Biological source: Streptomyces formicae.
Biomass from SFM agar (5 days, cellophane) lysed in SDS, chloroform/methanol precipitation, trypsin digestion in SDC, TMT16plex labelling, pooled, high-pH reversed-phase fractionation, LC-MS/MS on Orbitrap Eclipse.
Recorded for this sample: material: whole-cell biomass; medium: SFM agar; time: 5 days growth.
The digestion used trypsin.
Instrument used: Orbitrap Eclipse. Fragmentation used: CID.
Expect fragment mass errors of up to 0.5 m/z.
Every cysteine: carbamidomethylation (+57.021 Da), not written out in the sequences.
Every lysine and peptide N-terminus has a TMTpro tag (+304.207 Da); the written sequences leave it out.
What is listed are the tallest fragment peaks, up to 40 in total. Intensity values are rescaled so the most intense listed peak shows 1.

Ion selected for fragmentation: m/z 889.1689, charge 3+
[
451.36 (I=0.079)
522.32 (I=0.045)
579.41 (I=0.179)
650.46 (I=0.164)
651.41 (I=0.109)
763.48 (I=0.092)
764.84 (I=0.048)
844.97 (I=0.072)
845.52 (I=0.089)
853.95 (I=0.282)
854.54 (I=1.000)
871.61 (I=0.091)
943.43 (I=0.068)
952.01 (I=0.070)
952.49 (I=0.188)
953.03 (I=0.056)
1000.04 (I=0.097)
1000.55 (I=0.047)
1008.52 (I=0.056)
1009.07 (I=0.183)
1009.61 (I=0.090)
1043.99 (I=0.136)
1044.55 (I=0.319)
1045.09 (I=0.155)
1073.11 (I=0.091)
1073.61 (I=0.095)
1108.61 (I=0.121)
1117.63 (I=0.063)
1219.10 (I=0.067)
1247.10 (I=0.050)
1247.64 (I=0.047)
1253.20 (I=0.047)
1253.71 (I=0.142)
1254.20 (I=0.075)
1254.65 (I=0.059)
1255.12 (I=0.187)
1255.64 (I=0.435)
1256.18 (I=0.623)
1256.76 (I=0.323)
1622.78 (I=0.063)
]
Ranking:
1. QSGTVRPAAEGGLCLTLAGAK (0.99)
Mods: only the fixed ones | Chemical formula: C102[13C]14H199N29[15N]4O35S | Theoretical neutral mass: 2664.4878 Da | Intensity explained: 26% | Bonds covered: 8 of 20 | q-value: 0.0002 | Measured neutral mass: 2664.485 Da
Fragment assignments: 451.36 = y(1), 522.32 = y(2), 579.41 = y(3), 650.46 = y(4), 763.48 = y(5), 764.84 = b(13)(2+), 844.97 = b(14)(2+), 952.49 = b(16)(2+), 1000.04 = b(17)-17(2+) or b(17)-18(2+), 1008.52 = b(17)(2+), 1044.55 = b(18)(2+), 1045.09 = y(18)(2+), 1073.61 = y(19)(2+) or a(8)